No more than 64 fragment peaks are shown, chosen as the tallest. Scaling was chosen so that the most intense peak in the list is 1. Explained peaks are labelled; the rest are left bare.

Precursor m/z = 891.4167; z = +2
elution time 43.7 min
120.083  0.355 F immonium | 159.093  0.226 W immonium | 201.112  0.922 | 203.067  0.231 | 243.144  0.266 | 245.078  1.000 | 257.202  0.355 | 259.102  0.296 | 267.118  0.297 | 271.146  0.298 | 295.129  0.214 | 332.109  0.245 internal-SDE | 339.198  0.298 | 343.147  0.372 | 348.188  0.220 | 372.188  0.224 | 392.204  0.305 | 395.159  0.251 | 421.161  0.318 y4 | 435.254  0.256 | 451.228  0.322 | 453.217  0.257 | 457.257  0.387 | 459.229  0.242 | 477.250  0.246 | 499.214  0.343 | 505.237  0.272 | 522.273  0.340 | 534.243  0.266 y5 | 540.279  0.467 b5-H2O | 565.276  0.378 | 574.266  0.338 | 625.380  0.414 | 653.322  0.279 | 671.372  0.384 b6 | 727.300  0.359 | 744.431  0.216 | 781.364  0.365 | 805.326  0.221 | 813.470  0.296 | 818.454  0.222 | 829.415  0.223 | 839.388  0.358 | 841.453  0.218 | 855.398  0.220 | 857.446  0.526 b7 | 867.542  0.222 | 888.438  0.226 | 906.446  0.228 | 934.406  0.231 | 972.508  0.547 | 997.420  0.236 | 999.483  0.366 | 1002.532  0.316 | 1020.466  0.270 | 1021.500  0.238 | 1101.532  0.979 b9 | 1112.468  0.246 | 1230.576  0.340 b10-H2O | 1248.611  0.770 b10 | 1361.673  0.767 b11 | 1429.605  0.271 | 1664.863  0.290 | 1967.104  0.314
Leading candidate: DLNKSIWDEFISDEA (confidence 0.90)
Mods: none
Formula: C79H116N18O29
Mass error: +1.8 ppm
Bonds covered: 5 of 14
Protein: Claudin domain-containing protein 1 (CLDND1, Q9NY35)
Taxon: Homo sapiens

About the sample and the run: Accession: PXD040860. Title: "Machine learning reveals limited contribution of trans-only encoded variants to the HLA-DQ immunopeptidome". The specimen is from Homo sapiens. Data were acquired on peptides that had not been treated with a protease. Source instrument: TripleTOF 5600.